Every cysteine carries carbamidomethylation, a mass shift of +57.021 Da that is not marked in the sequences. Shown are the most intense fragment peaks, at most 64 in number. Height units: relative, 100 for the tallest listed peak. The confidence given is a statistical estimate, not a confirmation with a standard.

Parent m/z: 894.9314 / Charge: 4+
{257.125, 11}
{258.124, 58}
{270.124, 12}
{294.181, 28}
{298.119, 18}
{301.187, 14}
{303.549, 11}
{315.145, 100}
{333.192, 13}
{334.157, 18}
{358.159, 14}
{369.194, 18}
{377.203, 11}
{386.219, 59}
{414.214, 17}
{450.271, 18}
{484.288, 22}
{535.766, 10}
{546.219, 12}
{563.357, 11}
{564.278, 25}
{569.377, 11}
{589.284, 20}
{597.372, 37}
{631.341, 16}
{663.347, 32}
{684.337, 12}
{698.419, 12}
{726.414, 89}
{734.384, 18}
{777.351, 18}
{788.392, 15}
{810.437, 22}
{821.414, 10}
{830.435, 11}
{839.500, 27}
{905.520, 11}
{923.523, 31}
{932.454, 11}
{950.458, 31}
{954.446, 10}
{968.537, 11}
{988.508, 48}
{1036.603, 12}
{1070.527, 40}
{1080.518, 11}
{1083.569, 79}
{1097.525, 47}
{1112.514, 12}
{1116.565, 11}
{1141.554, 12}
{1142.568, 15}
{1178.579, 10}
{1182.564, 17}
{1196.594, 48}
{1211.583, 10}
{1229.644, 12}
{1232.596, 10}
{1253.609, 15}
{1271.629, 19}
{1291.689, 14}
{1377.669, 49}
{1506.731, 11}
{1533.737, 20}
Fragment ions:
  294.181 y2
  788.392 y6
  1070.527 y9
  535.766 y9++
  1141.554 y10
  414.214 y11+++
  1506.731 y13
  484.288 b4
  597.372 b5
  726.414 b6
  839.500 b7
  968.537 b8
  1083.569 b9
  1271.629 b11
  1533.737 b13
  1196.594 b10-H2O
  1253.609 b11-H2O
  569.377 a5
  698.419 a6
  358.159 internal LED
  1142.568 y10 isotope
Sequence: RDIVLELEDMGFDIEASHHEVAPGQHEIDFK (prob. 0.90)
Mods: none; Theoretical neutral mass: 3575.6991 Da; Explained intensity: 37%; Bonds covered: 14 of 30; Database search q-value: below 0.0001; Order not fixed by the main ion series: R1-V4, M10-G11, F12-D13, I14-H18, H19-E20, P23-Q25, H26-D29, F30-K31

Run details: The analysed material came from Staphylococcus aureus. The protease used was trypsin. The instrument was Q Exactive HF.